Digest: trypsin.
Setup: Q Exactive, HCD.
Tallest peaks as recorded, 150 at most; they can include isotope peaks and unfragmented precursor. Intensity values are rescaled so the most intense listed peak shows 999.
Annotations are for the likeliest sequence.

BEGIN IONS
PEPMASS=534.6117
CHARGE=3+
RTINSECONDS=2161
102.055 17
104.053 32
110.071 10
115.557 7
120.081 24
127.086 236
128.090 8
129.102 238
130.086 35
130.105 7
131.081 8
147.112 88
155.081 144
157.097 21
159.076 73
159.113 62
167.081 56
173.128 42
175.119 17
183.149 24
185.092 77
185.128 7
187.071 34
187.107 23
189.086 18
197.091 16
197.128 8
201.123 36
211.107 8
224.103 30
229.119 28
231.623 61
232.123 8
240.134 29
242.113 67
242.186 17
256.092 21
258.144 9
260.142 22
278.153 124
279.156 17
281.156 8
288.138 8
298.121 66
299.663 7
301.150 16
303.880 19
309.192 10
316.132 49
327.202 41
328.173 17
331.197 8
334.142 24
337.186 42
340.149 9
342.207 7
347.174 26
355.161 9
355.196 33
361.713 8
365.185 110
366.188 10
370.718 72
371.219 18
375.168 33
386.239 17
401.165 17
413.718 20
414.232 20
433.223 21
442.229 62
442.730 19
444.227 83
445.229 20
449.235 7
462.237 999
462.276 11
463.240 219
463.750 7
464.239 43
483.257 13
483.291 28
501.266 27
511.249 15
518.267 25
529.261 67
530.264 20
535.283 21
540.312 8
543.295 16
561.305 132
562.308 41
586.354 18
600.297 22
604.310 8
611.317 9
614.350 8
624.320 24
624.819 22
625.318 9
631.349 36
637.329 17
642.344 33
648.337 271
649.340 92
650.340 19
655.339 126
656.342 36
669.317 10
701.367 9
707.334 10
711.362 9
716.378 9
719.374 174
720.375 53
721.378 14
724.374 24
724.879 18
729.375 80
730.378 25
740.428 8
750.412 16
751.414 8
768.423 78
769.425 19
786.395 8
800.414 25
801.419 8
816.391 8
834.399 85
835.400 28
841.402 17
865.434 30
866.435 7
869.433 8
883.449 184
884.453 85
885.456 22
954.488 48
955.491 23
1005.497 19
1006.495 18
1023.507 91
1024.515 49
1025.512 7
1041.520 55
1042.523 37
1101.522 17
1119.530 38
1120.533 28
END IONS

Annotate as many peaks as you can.
147.11 y1 +K, 278.15 y2 +M, 365.19 y3 +S, 462.24 y4 +P, 231.62 y4^2, 561.31 y5 +V, 281.16 y5^2, 648.34 y6 +S, 719.37 y7 +A, 834.40 y8 +D, 1119.53 y11 +GDL, 624.32 y12^2 +K, 724.37 y14^2 +SL, 155.08 b2 +GP, 242.11 b3 +S, 355.20 b4 +L, 483.29 b5 +K, 540.31 b6 +G, 655.34 b7 +D, 328.17 b7^2, 768.42 b8 +L, 883.45 b9 +D, 442.23 b9^2, 954.49 b10 +A, 1041.52 b11 +S, 129.10 y1-H2O, 130.09 y1-NH3, 260.14 y2-H2O, 347.17 y3-H2O, 444.23 y4-H2O, 543.30 y5-H2O, 701.37 y7-H2O, 816.39 y8-H2O, 1101.52 y11-H2O, 224.10 b3-H2O, 337.19 b4-H2O, 637.33 b7-H2O, 750.41 b8-H2O, 865.43 b9-H2O, 433.22 b9-H2O^2, 1023.51 b11-H2O, 127.09 a2, 327.20 a4, 740.43 a8, 131.08 AS-CO internal, 157.10 PS-CO internal, 159.08 AS internal, 159.11 SV-CO internal, 167.08 PS-H2O internal, 173.13 SL-CO internal, 185.09 PS internal, 187.07 DA internal, 187.11 SV internal, 197.13 VP internal, 201.12 SL internal, 229.12 DL internal, 240.13 ASV-H2O internal, 242.19 LK internal, 258.14 ASV internal, 298.12 PSM-H2O internal, 301.15 KGD internal, 316.13 PSM internal, 386.24 SLKG internal, 401.17 GDLD internal, 414.23 LKGD internal, 104.05 immonium M, 128.09 a2 isotope, 130.11 y1-H2O isotope, 232.12 y4^2 isotope, 279.16 y2 isotope, 366.19 y3 isotope, 442.73 b9^2 isotope, 445.23 y4-H2O isotope, 463.24 y4 isotope, 562.31 y5 isotope, 624.82 y12^2 isotope, 625.32 y12^2 2nd isotope, 649.34 y6 isotope, 650.34 y6 2nd isotope, 656.34 b7 isotope, 720.38 y7 isotope, 721.38 y7 2nd isotope, 724.88 y14^2 isotope, 751.41 b8-H2O isotope, 769.43 b8 isotope, 835.40 y8 isotope, 866.44 b9-H2O isotope, 884.45 b9 isotope, 885.46 b9 2nd isotope, 955.49 b10 isotope, 1024.52 b11-H2O isotope, 1025.51 b11-H2O 2nd isotope, 1042.52 b11 isotope, 1120.53 y11 isotope

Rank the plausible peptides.
GPSLKGDLDASVPSMK
Confidence: secure

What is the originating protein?
Neuroblast differentiation-associated protein AHNAK (AHNAK, Q09666), residues 5308 to 5323.

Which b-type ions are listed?
b2, b3, b4, b5, b6, b7, b8, b9, b10 and b11.

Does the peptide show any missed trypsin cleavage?
No cut occurred after K5, so the count is 1.

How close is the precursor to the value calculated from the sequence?
+0.1 ppm, based on a calculated m/z of 534.6116.